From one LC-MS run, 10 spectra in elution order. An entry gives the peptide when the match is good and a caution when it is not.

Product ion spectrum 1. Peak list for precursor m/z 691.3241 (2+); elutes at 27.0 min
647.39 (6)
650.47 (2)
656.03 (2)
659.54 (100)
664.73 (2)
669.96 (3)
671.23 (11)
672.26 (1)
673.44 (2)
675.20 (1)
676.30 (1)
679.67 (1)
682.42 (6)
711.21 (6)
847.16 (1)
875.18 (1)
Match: (+229.16)-YYDGFM(+15.99)GQR
Probability: 0.90
Not ruled out: none found
Molecular formula: C59[13C]4H89N14[15N]O18S
Monoisotopic mass: 1380.6335 Da
Taxon: Homo sapiens
Identified fragments:
671.23 b3+
682.42 precursor-H2O++
711.21 y6+
672.26 b3+ M+1

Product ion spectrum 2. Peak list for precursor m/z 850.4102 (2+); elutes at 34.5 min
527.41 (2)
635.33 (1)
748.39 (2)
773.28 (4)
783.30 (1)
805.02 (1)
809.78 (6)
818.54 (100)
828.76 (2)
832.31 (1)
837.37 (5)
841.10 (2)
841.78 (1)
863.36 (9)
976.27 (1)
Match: (+229.16)-NQYIDLM(+15.99)NQC(+57.02)R
Probability: 0.90
Not ruled out: none found
Molecular formula: C67[13C]4H115N20[15N]O23S2
Monoisotopic mass: 1698.8021 Da
Taxon: Homo sapiens
Identified fragments:
863.36 b5+
837.37 y6+
748.39 b4+
635.33 b3+

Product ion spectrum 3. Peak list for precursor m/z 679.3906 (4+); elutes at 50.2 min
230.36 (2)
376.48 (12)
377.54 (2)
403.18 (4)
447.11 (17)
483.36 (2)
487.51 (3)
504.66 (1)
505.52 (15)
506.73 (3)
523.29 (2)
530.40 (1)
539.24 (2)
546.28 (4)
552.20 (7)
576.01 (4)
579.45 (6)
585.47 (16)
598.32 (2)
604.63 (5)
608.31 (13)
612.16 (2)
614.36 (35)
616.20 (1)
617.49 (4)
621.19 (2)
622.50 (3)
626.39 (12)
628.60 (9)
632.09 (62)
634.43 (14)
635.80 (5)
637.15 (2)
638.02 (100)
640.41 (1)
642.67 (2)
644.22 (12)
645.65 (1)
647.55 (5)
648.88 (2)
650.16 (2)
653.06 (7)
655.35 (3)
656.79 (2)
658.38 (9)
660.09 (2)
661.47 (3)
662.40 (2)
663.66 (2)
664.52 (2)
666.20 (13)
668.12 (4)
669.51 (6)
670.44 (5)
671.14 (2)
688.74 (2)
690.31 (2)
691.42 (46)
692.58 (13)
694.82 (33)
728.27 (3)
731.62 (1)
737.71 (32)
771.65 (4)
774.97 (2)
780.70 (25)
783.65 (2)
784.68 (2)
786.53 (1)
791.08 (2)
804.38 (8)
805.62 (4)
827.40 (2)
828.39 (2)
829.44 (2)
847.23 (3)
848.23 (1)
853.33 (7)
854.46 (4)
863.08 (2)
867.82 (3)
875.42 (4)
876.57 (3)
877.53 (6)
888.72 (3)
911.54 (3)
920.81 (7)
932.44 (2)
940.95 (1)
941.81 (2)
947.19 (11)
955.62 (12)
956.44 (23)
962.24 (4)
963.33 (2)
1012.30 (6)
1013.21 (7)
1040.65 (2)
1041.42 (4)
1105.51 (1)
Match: (+229.16)-DK(+229.16)YK(+229.16)DTQSVSAIGEEK(+229.16)
Probability: 0.99
Not ruled out: none found
Molecular formula: C108[13C]16H204N24[15N]4O38
Monoisotopic mass: 2713.5310 Da
Taxon: Homo sapiens
Identified fragments:
638.02 b11+++
691.42 y4+
614.36 b10+++
694.82 b13+++
737.71 b14+++
780.70 b15+++
956.44 b11++
585.47 b9+++
505.52 y2+
634.43 y3+
692.58 y4+ M+1
376.48 y1+
947.19 b11-H2O++
804.38 y5+
920.81 b10++
875.42 y6+
377.54 y1+ M+1

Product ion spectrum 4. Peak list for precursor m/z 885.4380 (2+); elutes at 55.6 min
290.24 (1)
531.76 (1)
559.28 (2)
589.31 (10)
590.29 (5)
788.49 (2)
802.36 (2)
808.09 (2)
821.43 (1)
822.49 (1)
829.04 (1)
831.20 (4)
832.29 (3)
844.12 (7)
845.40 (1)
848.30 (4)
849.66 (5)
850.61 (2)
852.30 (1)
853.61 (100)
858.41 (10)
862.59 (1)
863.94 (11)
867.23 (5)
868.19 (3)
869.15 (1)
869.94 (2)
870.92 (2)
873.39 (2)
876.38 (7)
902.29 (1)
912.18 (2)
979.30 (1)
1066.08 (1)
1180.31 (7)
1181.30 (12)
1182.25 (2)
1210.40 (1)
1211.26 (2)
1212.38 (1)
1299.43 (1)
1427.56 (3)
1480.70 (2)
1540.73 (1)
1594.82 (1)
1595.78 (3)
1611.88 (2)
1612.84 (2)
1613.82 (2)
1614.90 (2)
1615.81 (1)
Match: (+229.16)-AGLGSAGDM(+15.99)TLSMTGR
Probability: 0.35
Not ruled out: (+229.16)-AGLGSAGDMTLSM(+15.99)TGR, 0.25; anything else, 0.40
Identified fragments (best match):
858.41 b8+
876.38 precursor-H2O++
1595.78 b15+

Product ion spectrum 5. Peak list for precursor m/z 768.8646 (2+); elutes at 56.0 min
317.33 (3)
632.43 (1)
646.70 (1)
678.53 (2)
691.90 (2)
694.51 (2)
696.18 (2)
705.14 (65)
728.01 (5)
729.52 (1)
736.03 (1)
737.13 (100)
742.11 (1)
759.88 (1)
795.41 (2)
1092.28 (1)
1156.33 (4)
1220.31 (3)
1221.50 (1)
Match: (+229.16)-SPFAYC(+57.02)M(+15.99)M(+15.99)IR
Probability: 0.90
Not ruled out: none found
Molecular formula: C64[13C]4H106N15[15N]O18S3
Monoisotopic mass: 1535.7138 Da
Taxon: Homo sapiens
Identified fragments:
1220.31 y9+
317.33 b1+
795.41 b5+

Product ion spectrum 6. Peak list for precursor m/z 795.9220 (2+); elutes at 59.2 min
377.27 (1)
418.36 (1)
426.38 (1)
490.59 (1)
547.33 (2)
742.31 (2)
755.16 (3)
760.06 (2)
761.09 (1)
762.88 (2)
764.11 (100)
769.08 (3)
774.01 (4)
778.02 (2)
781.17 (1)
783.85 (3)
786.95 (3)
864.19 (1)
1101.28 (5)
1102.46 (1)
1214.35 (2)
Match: (+229.16)-M(+15.99)LPTLGGEEGVSR
Probability: 0.90
Not ruled out: none found
Molecular formula: C64[13C]4H116N17[15N]O23S
Monoisotopic mass: 1589.8286 Da
Taxon: Homo sapiens
Identified fragments:
786.95 precursor-H2O++
547.33 y5+
418.36 y4+
377.27 b1+

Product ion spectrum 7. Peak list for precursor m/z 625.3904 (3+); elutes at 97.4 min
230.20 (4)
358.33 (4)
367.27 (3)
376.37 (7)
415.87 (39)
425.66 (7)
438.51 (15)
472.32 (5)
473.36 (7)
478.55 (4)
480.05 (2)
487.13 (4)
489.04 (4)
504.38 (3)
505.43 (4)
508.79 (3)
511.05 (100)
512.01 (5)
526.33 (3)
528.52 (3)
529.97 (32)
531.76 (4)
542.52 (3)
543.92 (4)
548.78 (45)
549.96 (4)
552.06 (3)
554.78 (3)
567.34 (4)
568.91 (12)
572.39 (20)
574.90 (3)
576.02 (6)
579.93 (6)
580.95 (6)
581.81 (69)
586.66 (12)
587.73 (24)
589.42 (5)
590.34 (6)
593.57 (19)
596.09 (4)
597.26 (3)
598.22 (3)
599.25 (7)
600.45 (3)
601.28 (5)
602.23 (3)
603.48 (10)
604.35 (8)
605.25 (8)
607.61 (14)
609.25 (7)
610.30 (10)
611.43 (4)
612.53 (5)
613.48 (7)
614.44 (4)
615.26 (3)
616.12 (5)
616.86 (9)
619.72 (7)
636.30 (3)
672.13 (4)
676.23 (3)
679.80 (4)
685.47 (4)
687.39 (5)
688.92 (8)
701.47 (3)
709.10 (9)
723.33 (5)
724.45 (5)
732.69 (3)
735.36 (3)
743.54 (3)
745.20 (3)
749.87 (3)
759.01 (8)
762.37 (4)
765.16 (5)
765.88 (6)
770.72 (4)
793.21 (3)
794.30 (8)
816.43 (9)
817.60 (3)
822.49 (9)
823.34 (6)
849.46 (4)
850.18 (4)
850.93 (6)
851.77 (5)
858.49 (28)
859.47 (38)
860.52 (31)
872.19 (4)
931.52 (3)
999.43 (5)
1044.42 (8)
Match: (+229.16)-QK(+229.16)DIDK(+229.16)DLVI
Probability: 0.90
Not ruled out: none found
Molecular formula: C76[13C]12H151N16[15N]3O24
Monoisotopic mass: 1873.1493 Da
Taxon: Homo sapiens
Identified fragments:
511.05 b7+++
581.81 b9+++
548.78 b8+++
415.87 b3++
529.97 b5++
816.43 y5+
822.49 b8++
1044.42 y7+
759.01 y9++
817.60 y5+ M+1
931.52 y6+

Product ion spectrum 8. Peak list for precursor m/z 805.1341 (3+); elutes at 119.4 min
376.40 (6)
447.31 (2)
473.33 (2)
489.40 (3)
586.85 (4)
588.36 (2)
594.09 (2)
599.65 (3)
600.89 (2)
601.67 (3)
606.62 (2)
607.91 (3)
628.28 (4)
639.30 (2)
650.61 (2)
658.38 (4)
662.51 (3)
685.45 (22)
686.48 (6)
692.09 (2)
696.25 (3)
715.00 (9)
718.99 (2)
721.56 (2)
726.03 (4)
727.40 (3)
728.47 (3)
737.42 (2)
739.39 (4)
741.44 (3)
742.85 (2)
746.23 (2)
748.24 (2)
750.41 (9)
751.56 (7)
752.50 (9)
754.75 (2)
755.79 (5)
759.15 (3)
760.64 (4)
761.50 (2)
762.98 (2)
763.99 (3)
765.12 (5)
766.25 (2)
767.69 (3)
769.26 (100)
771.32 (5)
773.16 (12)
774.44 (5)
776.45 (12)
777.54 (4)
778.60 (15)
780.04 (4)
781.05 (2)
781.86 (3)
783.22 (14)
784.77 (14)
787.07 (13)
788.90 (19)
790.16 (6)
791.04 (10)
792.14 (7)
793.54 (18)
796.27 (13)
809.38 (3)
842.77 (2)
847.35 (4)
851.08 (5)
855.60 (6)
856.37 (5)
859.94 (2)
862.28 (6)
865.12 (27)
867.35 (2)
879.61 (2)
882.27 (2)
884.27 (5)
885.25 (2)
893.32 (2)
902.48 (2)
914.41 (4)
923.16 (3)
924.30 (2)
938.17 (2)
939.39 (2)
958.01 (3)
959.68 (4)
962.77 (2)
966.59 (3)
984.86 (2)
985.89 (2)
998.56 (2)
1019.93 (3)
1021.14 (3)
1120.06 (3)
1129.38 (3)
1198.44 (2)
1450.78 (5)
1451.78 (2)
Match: (+229.16)-RDITFPPGSVEATQPVLK(+229.16)
Probability: 0.98
Not ruled out: none found
Molecular formula: C104[13C]8H183N25[15N]2O31
Monoisotopic mass: 2412.3782 Da
Taxon: Homo sapiens
Identified fragments:
865.12 b14++
685.45 y4+
796.27 y5-NH3+
776.45 y13++
715.00 b11++
750.41 b12++
686.48 y4+ M+1
862.28 b5+
914.41 y6+
489.40 y2+
588.36 y3+

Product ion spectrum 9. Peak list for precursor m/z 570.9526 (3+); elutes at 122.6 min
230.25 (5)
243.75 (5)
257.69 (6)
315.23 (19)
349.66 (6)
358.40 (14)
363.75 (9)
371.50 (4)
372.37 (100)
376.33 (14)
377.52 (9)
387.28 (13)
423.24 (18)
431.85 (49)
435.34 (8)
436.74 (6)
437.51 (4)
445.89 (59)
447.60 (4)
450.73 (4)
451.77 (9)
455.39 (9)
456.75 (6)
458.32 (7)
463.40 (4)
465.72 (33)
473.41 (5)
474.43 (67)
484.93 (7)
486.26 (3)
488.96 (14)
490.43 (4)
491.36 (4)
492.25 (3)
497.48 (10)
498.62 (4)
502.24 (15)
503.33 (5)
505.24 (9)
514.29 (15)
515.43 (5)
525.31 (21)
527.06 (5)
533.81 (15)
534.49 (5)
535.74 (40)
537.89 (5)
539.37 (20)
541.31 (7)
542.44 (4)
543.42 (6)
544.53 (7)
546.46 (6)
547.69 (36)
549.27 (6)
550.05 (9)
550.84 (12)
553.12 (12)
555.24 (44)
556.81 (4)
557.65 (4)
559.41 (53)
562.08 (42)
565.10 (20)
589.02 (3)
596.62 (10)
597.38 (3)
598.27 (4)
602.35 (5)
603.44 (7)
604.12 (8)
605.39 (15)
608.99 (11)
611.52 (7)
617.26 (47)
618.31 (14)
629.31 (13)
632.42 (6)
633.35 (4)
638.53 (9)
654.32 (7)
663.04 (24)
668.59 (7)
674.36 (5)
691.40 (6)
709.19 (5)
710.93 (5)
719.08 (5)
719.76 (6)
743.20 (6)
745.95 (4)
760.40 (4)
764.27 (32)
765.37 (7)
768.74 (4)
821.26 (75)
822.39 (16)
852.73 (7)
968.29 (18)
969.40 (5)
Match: (+229.16)-FHDNFGFDDLVR
Probability: 0.99
Not ruled out: none found
Molecular formula: C76[13C]4H112N19[15N]O22
Monoisotopic mass: 1709.8365 Da
Taxon: Homo sapiens
Identified fragments:
372.37 b4++
821.26 y7+
474.43 b6++
445.89 b5++ or y11+++
617.26 y5+
547.69 b7++
764.27 y6+
663.04 b9++
565.10 precursor-H2O+++
315.23 b3++
968.29 y8+
822.39 y7+ M+1
502.24 y4+
514.29 b2+
605.39 b8++
618.31 y5+ M+1
629.31 b3+
387.28 y3+
765.37 y6+ M+1
743.20 b4+
969.40 y8+ M+1
503.33 y4+ M+1
515.43 b2+ M+1
486.26 a2+

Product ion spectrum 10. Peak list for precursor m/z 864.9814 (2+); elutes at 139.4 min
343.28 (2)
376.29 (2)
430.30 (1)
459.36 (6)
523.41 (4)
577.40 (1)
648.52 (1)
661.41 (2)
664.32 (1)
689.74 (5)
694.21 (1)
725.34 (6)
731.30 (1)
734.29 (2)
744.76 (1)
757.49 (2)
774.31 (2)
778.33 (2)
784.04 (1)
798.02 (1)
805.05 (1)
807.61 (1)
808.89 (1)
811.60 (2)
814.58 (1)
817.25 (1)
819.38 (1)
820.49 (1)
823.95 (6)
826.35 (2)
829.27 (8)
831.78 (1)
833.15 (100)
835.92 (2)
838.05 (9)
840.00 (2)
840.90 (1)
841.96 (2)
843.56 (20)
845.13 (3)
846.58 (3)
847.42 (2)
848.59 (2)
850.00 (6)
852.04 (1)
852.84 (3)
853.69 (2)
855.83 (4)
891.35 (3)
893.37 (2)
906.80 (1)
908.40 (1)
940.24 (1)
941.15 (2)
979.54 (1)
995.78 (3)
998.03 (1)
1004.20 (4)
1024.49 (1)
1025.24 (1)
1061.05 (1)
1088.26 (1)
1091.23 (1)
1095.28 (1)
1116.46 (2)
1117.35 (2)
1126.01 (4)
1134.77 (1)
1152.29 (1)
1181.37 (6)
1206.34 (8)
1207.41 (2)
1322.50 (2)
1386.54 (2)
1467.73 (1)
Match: (+229.16)-ISFSNIISDM(+15.99)K(+229.16)
Probability: 0.90
Not ruled out: none found
Molecular formula: C71[13C]8H131N15[15N]2O23S
Monoisotopic mass: 1727.9534 Da
Taxon: Homo sapiens
Identified fragments:
838.05 y5+
1206.34 b9+
725.34 y4+
855.83 precursor-H2O++
523.41 y2+
891.35 b6+
1207.41 b9+ M+1
1386.54 y10+

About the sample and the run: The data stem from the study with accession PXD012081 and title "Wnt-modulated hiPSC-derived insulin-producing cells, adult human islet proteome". The sample was taken from Homo sapiens. The study tests whether modulating Wnt signalling (WNT3A, WNT4, WNT5A, WNT5B, WNT5A plus WNT5B, or the tankyrase inhibitor G007-LK) helps hiPSC-derived stage 7 insulin-producing cells mature toward adult human islets. Cells from three hiPSC lines at stages S6, S7 day 7, S7 day 14 and Wnt-modulated S7 cells, together with pooled adult human islets, were compared by TMT 11-plex global proteomics. Each LC-MS run is one basic-pH fraction of a multiplexed pool, so each run holds all conditions. Experimental condition: run type: fraction series; material: hiPSC-derived pancreatic endocrine cells and adult pancreatic islets (mixed in TMT pool); extract: basic pH reversed-phase peptide fraction. Digest: trypsin. These are CID spectra acquired on Orbitrap Fusion. Low-resolution MS/MS; allow 0.5 m/z on fragment masses.